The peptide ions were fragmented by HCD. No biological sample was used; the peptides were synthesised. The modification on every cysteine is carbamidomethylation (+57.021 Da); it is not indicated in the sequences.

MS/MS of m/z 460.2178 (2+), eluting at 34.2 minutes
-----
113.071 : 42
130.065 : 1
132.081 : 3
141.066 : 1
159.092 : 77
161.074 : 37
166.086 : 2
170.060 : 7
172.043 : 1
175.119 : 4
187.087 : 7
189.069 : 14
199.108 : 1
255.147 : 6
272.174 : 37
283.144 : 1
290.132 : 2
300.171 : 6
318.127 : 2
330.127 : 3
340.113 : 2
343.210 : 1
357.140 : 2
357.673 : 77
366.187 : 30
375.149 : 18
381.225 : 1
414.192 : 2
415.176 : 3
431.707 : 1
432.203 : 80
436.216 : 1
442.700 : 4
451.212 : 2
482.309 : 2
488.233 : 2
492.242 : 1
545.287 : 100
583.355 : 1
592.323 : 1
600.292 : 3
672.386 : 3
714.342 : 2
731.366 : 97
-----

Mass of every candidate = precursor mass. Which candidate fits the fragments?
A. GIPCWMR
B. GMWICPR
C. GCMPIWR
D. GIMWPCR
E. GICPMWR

B.

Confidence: 0.99
What each peak is: y1 at 175.12, y2 at 272.17, y3 at 432.20, y4 at 545.29, y5 at 731.37, y5++ at 366.19, y6++ at 431.71, b2 at 189.07, b3 at 375.15, b4 at 488.23, y2-NH3 at 255.15, y3-H2O at 414.19, y3-NH3 at 415.18, y5-NH3 at 714.34, y5-NH3++ at 357.67, b3-H2O at 357.14, a2 at 161.07, precursor-H2O++ at 451.21, MW-CO internal at 290.13, WI internal at 300.17, MW internal at 318.13, Imm-W at 159.09